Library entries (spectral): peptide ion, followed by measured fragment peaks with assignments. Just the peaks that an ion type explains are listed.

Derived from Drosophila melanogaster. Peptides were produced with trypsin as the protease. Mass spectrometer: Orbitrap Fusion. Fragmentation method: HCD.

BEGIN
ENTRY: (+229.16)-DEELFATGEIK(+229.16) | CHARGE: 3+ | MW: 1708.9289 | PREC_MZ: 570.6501
120.08 / 45 <imm. F>
141.07 / 2 <int TG-H2O>
145.10 / 1 <int AT-CO>
155.08 / 2 <int AT-H2O>
159.08 / 7 <int TG>
173.09 / 2 <int AT>
187.07 / 4 <int GE>
191.12 / 2 <int FA-CO>
219.11 / 1 <int FA>
230.17 / 13 <intact tag>
245.18 / 1 <y2++>
270.11 / 1 <int TGE-H2O>
288.12 / 6 <int TGE>
345.20 / 5 <b1>
359.25 / 1 <y1-NH3>
376.28 / 68 <y1>
415.25 / 2 <y6-H2O++>
446.24 / 2 <a2>
474.24 / 10 <b2>
489.36 / 45 <y2>
575.29 / 9 <a3>
600.39 / 4 <y3-H2O>
603.28 / 67 <b3>
618.40 / 16 <y3>
657.41 / 3 <y4-H2O>
675.42 / 38 <y4>
688.37 / 15 <a4>
698.36 / 3 <b4-H2O>
716.37 / 100 <b4>
758.46 / 2 <y5-H2O>
776.47 / 17 <y5>
829.50 / 5 <y6-H2O>
835.44 / 10 <a5>
845.43 / 2 <b5-H2O>
847.51 / 7 <y6>
863.44 / 42 <b5>
906.48 / 2 <a6>
934.47 / 16 <b6>
976.57 / 1 <y7-H2O>
1017.51 / 1 <b7-H2O>
1035.52 / 2 <b7>
1074.53 / 1 <b8-H2O>
1092.54 / 2 <b8>
1221.58 / 2 <b9>
END
Confidence: near certain

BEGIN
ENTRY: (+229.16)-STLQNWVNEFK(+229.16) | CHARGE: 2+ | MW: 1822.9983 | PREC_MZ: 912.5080
120.08 / 5 <imm. F>
159.09 / 7 <imm. W>
230.17 / 100 <intact tag>
289.21 / 8 <a1>
301.13 / 2 <int NW>
317.20 / 20 <b1>
376.27 / 42 <y1>
390.25 / 8 <a2>
400.24 / 2 <b2-H2O>
418.25 / 29 <b2>
503.34 / 12 <a3>
523.34 / 38 <y2>
531.33 / 22 <b3>
631.40 / 8 <a4>
652.38 / 15 <y3>
659.39 / 33 <b4>
745.44 / 10 <a5>
749.40 / 4 <y4-NH3>
766.43 / 39 <y4>
773.43 / 43 <b5>
865.50 / 23 <y5>
903.50 / 6 <prec-H2O++>
903.99 / 17 <prec-NH3++>
931.52 / 18 <a6>
959.51 / 30 <b6>
1030.58 / 5 <a7>
1051.57 / 14 <y6>
1058.58 / 15 <b7>
1148.59 / 2 <y7-NH3>
1165.62 / 17 <y7>
1172.62 / 8 <b8>
1273.67 / 2 <a9>
1276.65 / 4 <y8-NH3>
1293.67 / 7 <y8>
1301.66 / 8 <b9>
1406.76 / 4 <y9>
1448.73 / 5 <b10>
END
Confidence: near certain

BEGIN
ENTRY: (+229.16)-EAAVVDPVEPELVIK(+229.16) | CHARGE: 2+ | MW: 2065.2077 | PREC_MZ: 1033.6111
169.13 / 3 <int PV-CO>
197.13 / 5 <int PV>
199.11 / 4 <int EP-CO>
227.10 / 9 <int EP>
230.17 / 39 <intact tag>
312.15 / 3 <int VDP>
326.17 / 9 <int PVE>
331.22 / 12 <a1>
340.19 / 11 <int PEL>
359.21 / 31 <b1>
376.27 / 46 <y1>
402.25 / 6 <a2>
423.22 / 2 <int PVEP>
430.25 / 34 <b2>
439.25 / 10 <int PELV>
441.20 / 3 <int DPVE>
473.29 / 13 <a3>
489.36 / 32 <y2>
501.29 / 77 <b3>
552.26 / 3 <int PVEPE>
552.34 / 2 <int PELVI>
572.36 / 11 <a4>
588.43 / 17 <y3>
600.35 / 65 <b4>
665.35 / 5 <int PVEPEL>
671.43 / 4 <a5>
699.42 / 29 <b5>
701.51 / 13 <y4>
796.44 / 3 <b6-H2O>
814.45 / 100 <b6>
830.55 / 2 <y5>
911.50 / 3 <b7>
927.60 / 45 <y6>
1010.57 / 6 <b8>
1024.61 / 2 <prec-H2O++>
1038.64 / 3 <y7-H2O>
1056.65 / 9 <y7>
1139.61 / 14 <b9>
1155.71 / 1 <y8>
1234.76 / 2 <y9-H2O>
1235.76 / 2 <y9-H2O iso1>
1252.77 / 28 <y9>
1365.70 / 2 <b11>
1367.79 / 4 <y10>
1368.80 / 6 <y10 iso1>
1466.86 / 3 <y11>
1467.86 / 3 <y11 iso1>
END
Confidence: near certain

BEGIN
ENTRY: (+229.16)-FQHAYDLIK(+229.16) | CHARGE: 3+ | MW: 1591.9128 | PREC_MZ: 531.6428
120.08 / 100 <imm. F>
136.08 / 6 <imm. Y>
230.17 / 50 <intact tag>
321.68 / 38 <b3++>
349.24 / 2 <a1>
350.13 / 3 <int AYD>
357.20 / 13 <b4++>
359.25 / 2 <y1-NH3>
376.27 / 80 <y1>
377.24 / 10 <b1>
477.30 / 6 <a2>
489.36 / 25 <y2>
496.24 / 16 <b6++>
496.75 / 18 <b6++ iso1>
505.30 / 59 <b2>
602.44 / 16 <y3>
614.36 / 4 <a3>
642.35 / 10 <b3>
713.39 / 4 <b4>
717.47 / 15 <y4>
951.57 / 3 <y6>
952.57 / 3 <y6 iso1>
991.48 / 2 <b6>
END
Confidence: near certain

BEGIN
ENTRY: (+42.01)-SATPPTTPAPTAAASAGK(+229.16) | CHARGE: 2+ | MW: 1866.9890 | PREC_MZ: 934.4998
167.12 / 9 <int PP-CO>
169.10 / 8 <int PA>
171.11 / 9 <int TP-CO>
181.10 / 16 <int TP-H2O>
183.08 / 18 <b2-H2O>
195.11 / 13 <int PP>
199.11 / 15 <int TP>
201.09 / 4 <b2>
230.17 / 44 <intact tag>
252.13 / 18 <int ATP-H2O>
270.14 / 13 <int ATP>
274.14 / 4 <a3>
278.15 / 30 <int TPP-H2O>
282.14 / 20 <int PTT-H2O>
284.12 / 28 <b3-H2O>
296.16 / 31 <int TPP>
300.15 / 5 <int PTT>
302.13 / 7 <b3>
341.18 / 11 <int APTA>
367.20 / 6 <int ATPP>
376.27 / 22 <y1>
381.18 / 8 <b4-H2O>
397.21 / 50 <int TPPT>
412.22 / 7 <int PTAAA>
433.30 / 46 <y2>
438.23 / 5 <int PAPTA>
468.24 / 2 <int PTTPA>
501.79 / 16 <y9++>
504.33 / 32 <y3>
509.27 / 9 <int PAPTAA>
565.30 / 17 <int PPTTPA>
585.84 / 5 <y11++>
591.36 / 51 <y4>
662.40 / 44 <y5>
680.32 / 2 <b7-H2O>
733.44 / 35 <y6>
783.94 / 41 <y15++>
784.44 / 54 <y15++ iso1>
804.47 / 21 <y7>
905.52 / 9 <y8>
984.56 / 5 <y9-H2O>
1002.58 / 93 <y9>
1073.61 / 14 <y10>
1152.65 / 5 <y11-H2O>
1170.66 / 100 <y11>
1271.71 / 10 <y12>
1372.76 / 5 <y13>
1469.81 / 6 <y14>
1470.82 / 7 <y14 iso1>
1566.86 / 2 <y15>
END
Confidence: near certain